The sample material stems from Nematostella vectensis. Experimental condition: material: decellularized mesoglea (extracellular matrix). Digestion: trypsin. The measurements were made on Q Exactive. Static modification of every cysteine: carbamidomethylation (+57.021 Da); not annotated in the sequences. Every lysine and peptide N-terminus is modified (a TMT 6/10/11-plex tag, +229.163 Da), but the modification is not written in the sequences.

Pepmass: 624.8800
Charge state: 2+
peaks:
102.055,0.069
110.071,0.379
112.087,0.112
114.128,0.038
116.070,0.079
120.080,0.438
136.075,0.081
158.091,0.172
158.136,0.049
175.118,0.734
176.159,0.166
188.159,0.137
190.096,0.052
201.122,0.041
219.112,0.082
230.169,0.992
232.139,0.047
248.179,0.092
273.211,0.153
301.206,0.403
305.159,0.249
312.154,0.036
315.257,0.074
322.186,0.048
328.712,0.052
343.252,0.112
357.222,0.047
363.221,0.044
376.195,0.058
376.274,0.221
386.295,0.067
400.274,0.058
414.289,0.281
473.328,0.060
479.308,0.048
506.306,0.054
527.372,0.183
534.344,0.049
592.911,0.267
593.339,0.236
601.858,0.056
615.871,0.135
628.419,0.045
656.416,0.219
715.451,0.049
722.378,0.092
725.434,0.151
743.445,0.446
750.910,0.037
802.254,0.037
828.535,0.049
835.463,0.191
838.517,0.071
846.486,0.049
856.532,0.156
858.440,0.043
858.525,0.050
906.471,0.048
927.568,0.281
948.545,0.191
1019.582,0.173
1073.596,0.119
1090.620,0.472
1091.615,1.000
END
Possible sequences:
* AILESIAFR [high]
Mods: only the fixed ones
Monoisotopic mass: 1247.7441 Da
Intensity explained: 60%
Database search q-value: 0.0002
Protein: Glycerol kinase 5 (NEMVEDRAFT_v1g235180, A7SA94)
Position in protein: 391-399
Protein's organism: Nematostella vectensis
Stretches of unproven order: none
Explained peaks:
  175.118 y1
  322.186 y2
  506.306 y4
  593.339 y5
  722.378 y6
  835.463 y7
  948.545 y8
  301.206 b1
  414.289 b2
  527.372 b3
  656.416 b4
  743.445 b5
  856.532 b6
  927.568 b7
  158.091 y1-NH3
  305.159 y2-NH3
  376.195 y3-NH3
  725.434 b5-H2O
  838.517 b6-H2O
  273.211 a1
  386.295 a2
  628.419 a4
  715.451 a5
  828.535 a6
  615.871 parent-H2O++
  201.122 int. SI
  219.112 int. AF
  102.055 E immonium
  112.087 R-NH3 immonium
  120.080 F immonium
  230.169 cleaved tag